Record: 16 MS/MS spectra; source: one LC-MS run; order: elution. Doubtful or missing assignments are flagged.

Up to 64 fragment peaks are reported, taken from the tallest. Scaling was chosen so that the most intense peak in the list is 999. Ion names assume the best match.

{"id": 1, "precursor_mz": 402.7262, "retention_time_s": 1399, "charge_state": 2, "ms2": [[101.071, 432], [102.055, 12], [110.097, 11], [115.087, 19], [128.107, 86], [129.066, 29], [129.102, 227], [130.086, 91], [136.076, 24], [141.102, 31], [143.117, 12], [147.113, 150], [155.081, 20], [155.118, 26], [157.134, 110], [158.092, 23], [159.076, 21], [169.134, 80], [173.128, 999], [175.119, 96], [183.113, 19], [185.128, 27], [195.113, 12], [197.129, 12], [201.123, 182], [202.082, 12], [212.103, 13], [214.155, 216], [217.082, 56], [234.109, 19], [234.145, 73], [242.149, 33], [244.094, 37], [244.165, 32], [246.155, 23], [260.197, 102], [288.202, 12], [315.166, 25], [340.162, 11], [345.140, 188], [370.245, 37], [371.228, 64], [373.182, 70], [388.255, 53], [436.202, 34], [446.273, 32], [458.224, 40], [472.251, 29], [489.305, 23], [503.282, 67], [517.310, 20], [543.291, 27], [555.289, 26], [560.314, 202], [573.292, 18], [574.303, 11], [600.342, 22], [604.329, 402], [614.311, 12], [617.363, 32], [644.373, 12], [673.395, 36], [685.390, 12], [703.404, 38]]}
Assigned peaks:
- y1+ +K, 147.113
- y2+ +L, 260.197
- y3+ +Q, 388.255
- y4+ +D, 503.282
- y5+ +T, 604.329
- y6+ +V, 703.404
- b2+ +TV, 201.123
- y1-H2O+, 129.102
- y1-NH3+, 130.086
- y3-H2O+, 370.245
- y3-NH3+, 371.228
- y6-H2O+, 685.390
- b2-H2O+, 183.113
- a2+, 173.128
- internal QL-CO, 214.155
- internal TD, 217.082
- internal QL, 242.149
- internal DQ, 244.094
- internal TDQ, 345.140
- internal TDQL, 458.224
- Q immonium, 101.071
Suggested sequence: TVTDQLK
Estimated probability: 98%
Close rivals: none
Species: Chlorella vulgaris

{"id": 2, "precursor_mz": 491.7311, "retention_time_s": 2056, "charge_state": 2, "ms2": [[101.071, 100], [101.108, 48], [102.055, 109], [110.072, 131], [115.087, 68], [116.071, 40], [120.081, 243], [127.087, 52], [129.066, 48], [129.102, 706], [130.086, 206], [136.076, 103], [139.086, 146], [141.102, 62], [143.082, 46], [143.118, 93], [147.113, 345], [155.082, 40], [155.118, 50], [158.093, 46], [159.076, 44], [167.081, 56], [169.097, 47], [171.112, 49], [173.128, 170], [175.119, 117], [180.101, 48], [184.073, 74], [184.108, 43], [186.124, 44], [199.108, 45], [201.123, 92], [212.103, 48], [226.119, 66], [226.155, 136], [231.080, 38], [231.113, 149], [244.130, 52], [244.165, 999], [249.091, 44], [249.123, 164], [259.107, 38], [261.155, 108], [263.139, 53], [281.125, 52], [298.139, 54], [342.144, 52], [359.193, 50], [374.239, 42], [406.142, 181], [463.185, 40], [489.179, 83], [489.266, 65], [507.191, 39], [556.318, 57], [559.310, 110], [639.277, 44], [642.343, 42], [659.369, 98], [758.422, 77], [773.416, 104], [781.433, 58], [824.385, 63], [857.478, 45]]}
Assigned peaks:
- y1+ +K, 147.113
- y2+ +P, 244.165
- y3+ +D, 359.193
- y5+ +TV, 559.310
- y1-H2O+, 129.102
- y1-NH3+, 130.086
- y2-H2O+, 226.155
- y6-CH4SO+, 642.343
- b2-H2O+, 259.107
- b3-H2O+, 406.142
- b4-H2O+, 507.191
- a1+, 102.055
- a2+, 249.123
- internal M(+15.99)TVD, 463.185
- K immonium, 101.108
- F immonium, 120.081
Suggested sequence: EFM(+15.99)TVDPK
Estimated probability: 80%
Close rivals: none

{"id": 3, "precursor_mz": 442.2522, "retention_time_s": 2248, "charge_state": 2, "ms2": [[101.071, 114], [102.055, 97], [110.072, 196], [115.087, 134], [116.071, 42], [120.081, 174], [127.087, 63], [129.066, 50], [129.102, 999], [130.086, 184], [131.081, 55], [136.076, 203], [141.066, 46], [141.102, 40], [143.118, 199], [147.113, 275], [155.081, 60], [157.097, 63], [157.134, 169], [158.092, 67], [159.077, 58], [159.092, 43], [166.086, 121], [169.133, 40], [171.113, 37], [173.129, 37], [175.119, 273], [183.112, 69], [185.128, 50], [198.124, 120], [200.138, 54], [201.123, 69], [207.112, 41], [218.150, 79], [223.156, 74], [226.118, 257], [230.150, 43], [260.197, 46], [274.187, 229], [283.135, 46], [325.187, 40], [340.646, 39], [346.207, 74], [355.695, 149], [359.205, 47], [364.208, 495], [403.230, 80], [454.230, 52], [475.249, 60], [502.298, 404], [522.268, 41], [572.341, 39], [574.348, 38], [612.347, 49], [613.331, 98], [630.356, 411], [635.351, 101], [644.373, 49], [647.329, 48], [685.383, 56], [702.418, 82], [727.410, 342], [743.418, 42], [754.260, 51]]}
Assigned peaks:
- y1+ +R, 175.119
- y2+ +V, 274.187
- y3+ +E, 403.230
- y4+ +V, 502.298
- y5+ +Q, 630.356
- y6+ +P, 727.410
- y6++, 364.208
- b2+ +GV, 157.097
- y1-NH3+, 158.092
- y5-H2O+, 612.347
- y5-NH3+, 613.331
- y6-NH3++, 355.695
- a2+, 129.102
- internal PQ-CO, 198.124
- internal PQ, 226.118
- internal VPQ, 325.187
- internal PQVE, 454.230
- Q immonium, 101.071
- E immonium, 102.055
Suggested sequence: GVPQVEVR
Estimated probability: 95%
Close rivals: none
Species: Chlorella vulgaris

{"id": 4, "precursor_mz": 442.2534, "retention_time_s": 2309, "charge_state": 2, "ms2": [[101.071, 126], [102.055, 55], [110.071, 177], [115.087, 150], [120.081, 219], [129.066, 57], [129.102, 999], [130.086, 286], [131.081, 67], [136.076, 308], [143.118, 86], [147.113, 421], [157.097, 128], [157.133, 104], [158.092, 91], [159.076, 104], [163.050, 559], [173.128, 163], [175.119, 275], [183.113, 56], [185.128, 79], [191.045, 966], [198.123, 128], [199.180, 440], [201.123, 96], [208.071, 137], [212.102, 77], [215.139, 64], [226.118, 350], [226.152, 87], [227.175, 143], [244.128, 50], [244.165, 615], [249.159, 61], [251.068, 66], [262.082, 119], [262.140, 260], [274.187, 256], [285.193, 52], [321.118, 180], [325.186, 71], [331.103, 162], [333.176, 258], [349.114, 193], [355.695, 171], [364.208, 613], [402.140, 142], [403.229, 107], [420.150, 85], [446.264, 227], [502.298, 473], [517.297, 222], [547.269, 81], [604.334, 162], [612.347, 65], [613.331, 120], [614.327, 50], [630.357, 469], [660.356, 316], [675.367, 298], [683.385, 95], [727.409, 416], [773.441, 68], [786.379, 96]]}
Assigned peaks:
- y1+ +R, 175.119
- y2+ +V, 274.187
- y3+ +E, 403.229
- y4+ +V, 502.298
- y5+ +Q, 630.357
- y6+ +P, 727.409
- y6++, 364.208
- b2+ +GV, 157.097
- y1-NH3+, 158.092
- y5-H2O+, 612.347
- y5-NH3+, 613.331
- y6-NH3++, 355.695
- a2+, 129.102
- a3+, 226.152
- internal VPQ, 325.186
- Q immonium, 101.071
- E immonium, 102.055
Suggested sequence: GVPQVEVR
Estimated probability: 95%
Close rivals: none
Species: Chlorella vulgaris

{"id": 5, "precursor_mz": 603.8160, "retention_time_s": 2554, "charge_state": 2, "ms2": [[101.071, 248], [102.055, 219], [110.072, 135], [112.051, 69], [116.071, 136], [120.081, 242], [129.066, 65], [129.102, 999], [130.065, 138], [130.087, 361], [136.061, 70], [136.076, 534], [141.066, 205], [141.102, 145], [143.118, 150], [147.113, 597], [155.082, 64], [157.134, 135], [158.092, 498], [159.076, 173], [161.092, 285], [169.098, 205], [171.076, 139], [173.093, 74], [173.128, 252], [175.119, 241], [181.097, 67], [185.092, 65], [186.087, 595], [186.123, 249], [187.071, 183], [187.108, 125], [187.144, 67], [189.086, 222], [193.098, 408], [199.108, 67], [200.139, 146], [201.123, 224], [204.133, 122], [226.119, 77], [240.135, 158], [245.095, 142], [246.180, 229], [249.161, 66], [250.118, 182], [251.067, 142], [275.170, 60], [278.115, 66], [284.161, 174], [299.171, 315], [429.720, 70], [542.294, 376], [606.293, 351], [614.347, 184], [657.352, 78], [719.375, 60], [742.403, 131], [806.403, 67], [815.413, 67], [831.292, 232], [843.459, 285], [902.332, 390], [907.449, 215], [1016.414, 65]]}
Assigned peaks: nothing assigned
Suggested sequence: unidentified

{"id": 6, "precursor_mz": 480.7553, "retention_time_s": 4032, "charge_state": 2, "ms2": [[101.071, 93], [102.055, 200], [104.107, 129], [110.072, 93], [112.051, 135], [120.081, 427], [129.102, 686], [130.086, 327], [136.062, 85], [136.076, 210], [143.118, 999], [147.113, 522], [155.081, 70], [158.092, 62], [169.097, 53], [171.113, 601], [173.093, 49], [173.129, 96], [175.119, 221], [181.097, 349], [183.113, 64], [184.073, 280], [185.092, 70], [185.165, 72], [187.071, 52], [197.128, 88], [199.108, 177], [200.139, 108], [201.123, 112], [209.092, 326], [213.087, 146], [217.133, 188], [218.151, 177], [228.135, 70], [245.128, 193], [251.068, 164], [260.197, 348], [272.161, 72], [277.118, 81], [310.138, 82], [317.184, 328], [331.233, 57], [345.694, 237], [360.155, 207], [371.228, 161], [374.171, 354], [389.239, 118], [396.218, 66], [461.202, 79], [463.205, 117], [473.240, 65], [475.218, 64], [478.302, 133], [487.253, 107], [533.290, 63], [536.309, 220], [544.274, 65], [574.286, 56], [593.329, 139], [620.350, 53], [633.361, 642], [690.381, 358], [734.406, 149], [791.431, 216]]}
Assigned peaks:
- y1+ +K, 147.113
- y2+ +L, 260.197
- y3+ +E, 389.239
- y4+ +F, 536.309
- y5+ +P, 633.361
- y5++, 317.184
- y6+ +T, 734.406
- y1-H2O+, 129.102
- y1-NH3+, 130.086
- y3-H2O+, 371.228
- b2-H2O+, 209.092
- b3-H2O+, 310.138
- a1+, 102.055
- a2+, 199.108
- internal PFE, 374.171
- internal TPFE, 475.218
- internal PFEL, 487.253
- F immonium, 120.081
Suggested sequence: EPTPFELK
Estimated probability: 98%
Close rivals: none
Species: Chlorella vulgaris

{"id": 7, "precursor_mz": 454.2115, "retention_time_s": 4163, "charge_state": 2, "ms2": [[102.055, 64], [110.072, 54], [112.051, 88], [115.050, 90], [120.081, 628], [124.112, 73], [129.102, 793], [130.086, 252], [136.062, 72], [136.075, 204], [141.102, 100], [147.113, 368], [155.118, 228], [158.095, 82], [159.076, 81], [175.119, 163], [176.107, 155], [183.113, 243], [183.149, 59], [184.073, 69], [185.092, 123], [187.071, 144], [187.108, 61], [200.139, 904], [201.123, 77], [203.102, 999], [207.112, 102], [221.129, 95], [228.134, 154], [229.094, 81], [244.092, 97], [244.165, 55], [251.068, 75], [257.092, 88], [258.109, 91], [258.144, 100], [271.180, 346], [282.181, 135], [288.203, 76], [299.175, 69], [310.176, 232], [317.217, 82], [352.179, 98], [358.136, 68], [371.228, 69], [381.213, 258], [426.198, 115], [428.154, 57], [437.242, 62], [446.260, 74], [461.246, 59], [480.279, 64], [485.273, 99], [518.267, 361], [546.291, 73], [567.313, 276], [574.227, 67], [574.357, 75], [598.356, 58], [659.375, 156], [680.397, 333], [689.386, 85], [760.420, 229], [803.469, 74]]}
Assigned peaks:
- y2+ +PS, 203.102
- b2+ +GG, 115.050
- b3+ +N, 229.094
- b4+ +E, 358.136
- y2-H2O+, 185.092
- E immonium, 102.055
- F immonium, 120.081
Suggested sequence: GGNEISFPS
Estimated probability: 45%
Close rivals: none
Likely interfering peptide: KVDAALADKEGLK (3+), giving y1+ 147.113, y3+ 317.217, y4+ 446.260, b5+ 485.273, y5+ 574.357, b6+ 598.356, y6+ 689.386, y7+ 760.420

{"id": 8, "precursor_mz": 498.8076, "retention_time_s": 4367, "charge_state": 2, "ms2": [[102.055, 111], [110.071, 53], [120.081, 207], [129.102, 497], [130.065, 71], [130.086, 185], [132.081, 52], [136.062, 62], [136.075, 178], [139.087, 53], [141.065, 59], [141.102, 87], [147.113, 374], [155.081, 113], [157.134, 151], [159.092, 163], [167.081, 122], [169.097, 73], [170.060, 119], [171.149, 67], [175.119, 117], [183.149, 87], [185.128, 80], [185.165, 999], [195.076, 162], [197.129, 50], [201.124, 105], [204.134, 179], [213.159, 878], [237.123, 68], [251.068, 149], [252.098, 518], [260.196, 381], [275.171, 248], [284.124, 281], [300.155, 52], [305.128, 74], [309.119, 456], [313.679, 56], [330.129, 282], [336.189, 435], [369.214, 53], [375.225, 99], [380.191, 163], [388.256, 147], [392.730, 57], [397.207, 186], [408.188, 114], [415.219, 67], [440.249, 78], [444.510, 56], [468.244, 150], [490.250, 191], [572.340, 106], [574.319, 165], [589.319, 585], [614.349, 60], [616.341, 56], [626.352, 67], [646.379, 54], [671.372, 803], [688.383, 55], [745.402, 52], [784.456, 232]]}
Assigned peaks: nothing assigned
Suggested sequence: no confident match

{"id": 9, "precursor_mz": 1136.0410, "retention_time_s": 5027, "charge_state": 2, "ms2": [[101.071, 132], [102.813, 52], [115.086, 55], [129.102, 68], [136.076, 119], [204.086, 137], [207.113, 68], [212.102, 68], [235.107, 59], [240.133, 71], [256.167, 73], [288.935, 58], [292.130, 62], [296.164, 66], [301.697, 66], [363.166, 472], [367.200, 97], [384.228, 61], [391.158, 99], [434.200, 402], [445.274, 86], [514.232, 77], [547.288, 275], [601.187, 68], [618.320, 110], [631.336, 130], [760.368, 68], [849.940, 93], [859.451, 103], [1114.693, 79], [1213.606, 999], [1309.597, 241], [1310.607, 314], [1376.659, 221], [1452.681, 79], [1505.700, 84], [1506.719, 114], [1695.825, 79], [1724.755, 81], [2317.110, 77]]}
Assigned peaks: nothing assigned
Suggested sequence: unknown

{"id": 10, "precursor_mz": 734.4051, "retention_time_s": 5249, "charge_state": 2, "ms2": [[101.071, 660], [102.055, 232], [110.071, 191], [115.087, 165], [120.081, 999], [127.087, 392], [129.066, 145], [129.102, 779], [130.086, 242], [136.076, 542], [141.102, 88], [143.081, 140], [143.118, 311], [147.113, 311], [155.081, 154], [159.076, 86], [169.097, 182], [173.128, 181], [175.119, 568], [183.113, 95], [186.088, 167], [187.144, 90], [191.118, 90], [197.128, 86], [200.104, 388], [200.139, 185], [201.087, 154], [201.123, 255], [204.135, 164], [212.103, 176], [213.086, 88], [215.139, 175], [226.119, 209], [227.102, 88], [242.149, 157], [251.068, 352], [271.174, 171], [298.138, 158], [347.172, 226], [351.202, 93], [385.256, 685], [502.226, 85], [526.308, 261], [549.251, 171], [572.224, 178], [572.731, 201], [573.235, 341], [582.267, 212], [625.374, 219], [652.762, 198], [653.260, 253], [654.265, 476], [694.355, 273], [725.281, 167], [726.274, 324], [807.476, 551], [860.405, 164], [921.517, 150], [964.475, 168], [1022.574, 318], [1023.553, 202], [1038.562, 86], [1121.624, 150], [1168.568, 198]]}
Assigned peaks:
- y1+ +R, 175.119
- y3+ +PL, 385.256
- y7+, 807.476
- y8+ +N, 921.517
- y9+ +T, 1022.574
- y10+ +V, 1121.624
- b3+ +FAQ, 347.172
- y2-NH3+, 271.174
- a2+, 191.118
- Q immonium, 101.071
- F immonium, 120.081
Suggested sequence: FAQVTNPPIDPLR
Estimated probability: 70%
Close rivals: none

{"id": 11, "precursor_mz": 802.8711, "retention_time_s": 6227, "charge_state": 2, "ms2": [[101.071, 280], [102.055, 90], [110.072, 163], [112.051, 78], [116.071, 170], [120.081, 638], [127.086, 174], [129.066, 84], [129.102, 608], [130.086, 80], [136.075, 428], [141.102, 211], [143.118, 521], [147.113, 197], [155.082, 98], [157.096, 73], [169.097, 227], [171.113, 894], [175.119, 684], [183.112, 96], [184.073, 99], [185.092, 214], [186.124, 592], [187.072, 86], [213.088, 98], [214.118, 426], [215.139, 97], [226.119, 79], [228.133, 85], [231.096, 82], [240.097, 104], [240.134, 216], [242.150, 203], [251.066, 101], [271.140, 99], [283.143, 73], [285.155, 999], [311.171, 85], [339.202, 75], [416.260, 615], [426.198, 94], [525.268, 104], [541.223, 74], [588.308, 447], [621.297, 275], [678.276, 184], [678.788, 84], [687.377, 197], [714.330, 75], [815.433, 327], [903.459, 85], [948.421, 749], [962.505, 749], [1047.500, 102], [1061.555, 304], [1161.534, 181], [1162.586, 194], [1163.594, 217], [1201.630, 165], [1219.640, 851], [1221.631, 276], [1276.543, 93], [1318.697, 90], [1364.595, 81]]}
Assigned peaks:
- y1+ +R, 175.119
- y7+, 948.421
- y9+ +NV, 1161.534
- b2+ +LG, 171.113
- b3+ +A, 242.150
- b4-H2O+, 311.171
- b5-H2O+, 426.198
- b6-NH3+, 541.223
- a2+, 143.118
- F immonium, 120.081
- Y immonium, 136.075
Suggested sequence: LGASDNVFSNFYDR
Estimated probability: 98%
Close rivals: none
Species: Chlorella vulgaris
Likely interfering peptide: AVNVGTVFQVGDGIAR (2+), giving b3+ 285.155, y4+ 416.260, y6+ 588.308, y7+ 687.377, y8+ 815.433, y9+ 962.505, y12+ 1219.640

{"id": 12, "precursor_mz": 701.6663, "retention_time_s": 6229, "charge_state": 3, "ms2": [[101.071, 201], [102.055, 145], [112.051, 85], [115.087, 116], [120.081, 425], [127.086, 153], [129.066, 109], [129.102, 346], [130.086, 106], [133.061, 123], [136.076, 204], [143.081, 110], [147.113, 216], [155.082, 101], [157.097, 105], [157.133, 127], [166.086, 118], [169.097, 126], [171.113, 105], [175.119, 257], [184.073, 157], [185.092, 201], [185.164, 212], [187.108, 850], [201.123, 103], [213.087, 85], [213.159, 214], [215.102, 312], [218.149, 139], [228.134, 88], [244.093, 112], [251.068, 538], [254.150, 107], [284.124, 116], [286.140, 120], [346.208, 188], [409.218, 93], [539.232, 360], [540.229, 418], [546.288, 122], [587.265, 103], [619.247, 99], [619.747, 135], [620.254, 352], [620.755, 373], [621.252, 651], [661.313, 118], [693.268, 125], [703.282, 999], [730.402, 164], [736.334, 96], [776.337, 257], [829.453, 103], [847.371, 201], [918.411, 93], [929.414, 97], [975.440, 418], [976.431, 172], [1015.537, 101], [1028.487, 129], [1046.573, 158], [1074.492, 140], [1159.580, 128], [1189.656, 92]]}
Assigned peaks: nothing assigned
Suggested sequence: unknown

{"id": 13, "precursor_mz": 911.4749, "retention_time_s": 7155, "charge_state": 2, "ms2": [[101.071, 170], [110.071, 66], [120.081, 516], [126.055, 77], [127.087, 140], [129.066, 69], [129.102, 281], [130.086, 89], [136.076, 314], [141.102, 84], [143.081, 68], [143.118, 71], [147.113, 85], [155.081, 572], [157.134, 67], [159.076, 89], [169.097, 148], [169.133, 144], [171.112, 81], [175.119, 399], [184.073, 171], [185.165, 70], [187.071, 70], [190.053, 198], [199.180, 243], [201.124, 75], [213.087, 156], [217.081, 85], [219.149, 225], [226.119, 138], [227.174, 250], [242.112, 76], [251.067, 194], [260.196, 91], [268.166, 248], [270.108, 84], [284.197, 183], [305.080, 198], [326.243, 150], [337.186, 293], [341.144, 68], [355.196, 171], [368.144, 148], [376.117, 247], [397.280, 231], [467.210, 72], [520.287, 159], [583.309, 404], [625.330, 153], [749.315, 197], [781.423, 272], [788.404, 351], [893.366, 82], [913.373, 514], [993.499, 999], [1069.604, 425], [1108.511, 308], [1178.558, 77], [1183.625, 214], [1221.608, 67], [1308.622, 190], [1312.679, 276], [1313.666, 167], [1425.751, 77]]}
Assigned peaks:
- y1+ +R, 175.119
- y5+, 625.330
- y7+ +GV, 781.423
- y9+ +PD, 993.499
- y11+ +LD, 1221.608
- y15++, 788.404
- y4-H2O+, 520.287
- a2+, 219.149
- internal PGL, 268.166
- internal PDG, 270.108
- internal PGLS, 355.196
- internal PGLSLD, 583.309
- F immonium, 120.081
- Y immonium, 136.076
Suggested sequence: FVPGLSLDPDGVSTYVR
Estimated probability: 95%
Close rivals: none
Species: Chlorella vulgaris

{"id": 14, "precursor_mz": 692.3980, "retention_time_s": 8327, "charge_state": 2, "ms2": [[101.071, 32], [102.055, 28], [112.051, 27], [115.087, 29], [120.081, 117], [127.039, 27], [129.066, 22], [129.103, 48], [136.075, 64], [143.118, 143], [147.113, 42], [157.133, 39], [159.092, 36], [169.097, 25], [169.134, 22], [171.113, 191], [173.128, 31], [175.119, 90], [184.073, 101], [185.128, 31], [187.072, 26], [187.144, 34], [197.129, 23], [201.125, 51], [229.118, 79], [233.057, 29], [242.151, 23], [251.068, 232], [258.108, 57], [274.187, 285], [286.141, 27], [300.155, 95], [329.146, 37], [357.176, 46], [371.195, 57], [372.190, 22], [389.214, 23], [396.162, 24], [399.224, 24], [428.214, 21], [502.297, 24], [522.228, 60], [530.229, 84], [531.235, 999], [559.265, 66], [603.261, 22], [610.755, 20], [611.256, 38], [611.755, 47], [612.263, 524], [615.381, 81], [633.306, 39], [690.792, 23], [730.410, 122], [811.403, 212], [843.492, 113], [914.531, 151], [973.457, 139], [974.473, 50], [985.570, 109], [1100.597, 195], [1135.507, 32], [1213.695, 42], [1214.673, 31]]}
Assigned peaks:
- y1+ +K, 147.113
- y8+, 843.492
- y9+ +A, 914.531
- y10+ +A, 985.570
- y11+ +D, 1100.597
- y12+ +L, 1213.695
- b2+ +LG, 171.113
- b4+ +LD, 399.224
- y1-H2O+, 129.103
- a2+, 143.118
- E immonium, 102.055
Suggested sequence: LGLDAAVVAAAREK
Estimated probability: 70%
Close rivals: none

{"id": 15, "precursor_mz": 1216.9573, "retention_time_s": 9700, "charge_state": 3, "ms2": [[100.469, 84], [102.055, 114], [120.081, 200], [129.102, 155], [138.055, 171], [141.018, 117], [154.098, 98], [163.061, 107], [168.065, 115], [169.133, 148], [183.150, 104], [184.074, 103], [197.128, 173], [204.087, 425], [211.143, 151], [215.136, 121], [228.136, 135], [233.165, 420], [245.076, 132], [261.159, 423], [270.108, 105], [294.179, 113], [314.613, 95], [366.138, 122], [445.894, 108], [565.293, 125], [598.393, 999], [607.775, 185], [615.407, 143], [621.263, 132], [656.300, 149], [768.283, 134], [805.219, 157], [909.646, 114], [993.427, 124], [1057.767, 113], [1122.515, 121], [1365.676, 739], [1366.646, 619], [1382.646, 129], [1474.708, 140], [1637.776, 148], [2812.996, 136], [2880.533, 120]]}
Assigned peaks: nothing assigned
Suggested sequence: no confident match

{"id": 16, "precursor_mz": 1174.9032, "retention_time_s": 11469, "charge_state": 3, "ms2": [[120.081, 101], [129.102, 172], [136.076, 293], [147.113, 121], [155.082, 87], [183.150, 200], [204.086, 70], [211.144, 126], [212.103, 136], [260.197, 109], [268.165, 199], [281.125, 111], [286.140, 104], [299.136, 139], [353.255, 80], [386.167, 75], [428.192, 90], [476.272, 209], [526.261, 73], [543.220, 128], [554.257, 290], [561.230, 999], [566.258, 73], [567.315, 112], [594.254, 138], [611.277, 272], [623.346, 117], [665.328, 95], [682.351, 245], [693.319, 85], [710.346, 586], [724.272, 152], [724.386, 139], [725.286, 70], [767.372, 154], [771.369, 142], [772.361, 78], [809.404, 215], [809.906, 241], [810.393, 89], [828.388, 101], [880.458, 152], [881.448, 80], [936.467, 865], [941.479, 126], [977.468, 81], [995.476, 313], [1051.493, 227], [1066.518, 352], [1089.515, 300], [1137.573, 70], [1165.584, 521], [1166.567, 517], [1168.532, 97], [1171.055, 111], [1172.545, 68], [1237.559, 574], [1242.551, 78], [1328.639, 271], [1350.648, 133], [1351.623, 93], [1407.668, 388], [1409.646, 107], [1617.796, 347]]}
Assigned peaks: nothing assigned
Suggested sequence: no confident match

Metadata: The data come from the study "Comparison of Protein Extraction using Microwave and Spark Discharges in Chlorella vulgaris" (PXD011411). The sample comes from Chlorella vulgaris. Conditions of this sample: material: whole cells; treatment: spark discharge; extract: pellet; time: directly processed. Digestion: trypsin. Note that the data were acquired on Q Exactive with HCD fragmentation.